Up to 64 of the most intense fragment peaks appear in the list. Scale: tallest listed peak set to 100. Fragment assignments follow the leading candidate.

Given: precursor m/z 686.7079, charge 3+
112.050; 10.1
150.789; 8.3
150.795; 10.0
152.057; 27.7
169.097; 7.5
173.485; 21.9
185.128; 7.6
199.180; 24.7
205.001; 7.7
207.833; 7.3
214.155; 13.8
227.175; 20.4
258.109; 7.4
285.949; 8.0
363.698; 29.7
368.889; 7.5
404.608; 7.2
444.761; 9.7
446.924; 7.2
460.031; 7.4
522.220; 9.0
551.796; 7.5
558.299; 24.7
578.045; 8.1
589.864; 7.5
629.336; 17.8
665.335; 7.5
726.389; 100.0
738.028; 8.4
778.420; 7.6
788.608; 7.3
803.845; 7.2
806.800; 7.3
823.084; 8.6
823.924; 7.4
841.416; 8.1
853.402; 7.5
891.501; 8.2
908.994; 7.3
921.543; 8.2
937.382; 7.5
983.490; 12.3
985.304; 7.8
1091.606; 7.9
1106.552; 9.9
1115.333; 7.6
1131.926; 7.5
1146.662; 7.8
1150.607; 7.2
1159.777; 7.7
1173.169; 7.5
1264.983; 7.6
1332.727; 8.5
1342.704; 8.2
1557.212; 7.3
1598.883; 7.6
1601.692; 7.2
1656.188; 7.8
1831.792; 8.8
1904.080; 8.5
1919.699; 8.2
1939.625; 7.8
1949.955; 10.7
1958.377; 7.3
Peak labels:
199.180 → a2
227.175 → b2
258.109 → internal AAD
363.698 → y7++
558.299 → y5
629.336 → y6
726.389 → y7
841.416 → y8
891.501 → b8
983.490 → y10
1146.662 → b11
1332.727 → b13
Interpretation: LLATLQHNLAAADPAASPQR
Match confidence: high, 90%
Not ruled out: nothing close
Precursor mass error: +0.0 ppm; Matched intensity: 37%; Bonds covered: 8 of 19; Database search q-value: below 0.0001; Measured neutral mass: 2057.102 Da; Order not shown by the fragments: A3-N8, L9-A10, A16-R20

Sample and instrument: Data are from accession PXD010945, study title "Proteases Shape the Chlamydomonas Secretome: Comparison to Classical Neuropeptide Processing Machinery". Sample organism: Chlamydomonas reinhardtii. Experimental condition: material: soluble secretome of mating gametes; extract: SDS-PAGE gel slice, tryptic digest. Proteins were subjected to digestion with trypsin. Spectra were acquired on Orbitrap Fusion.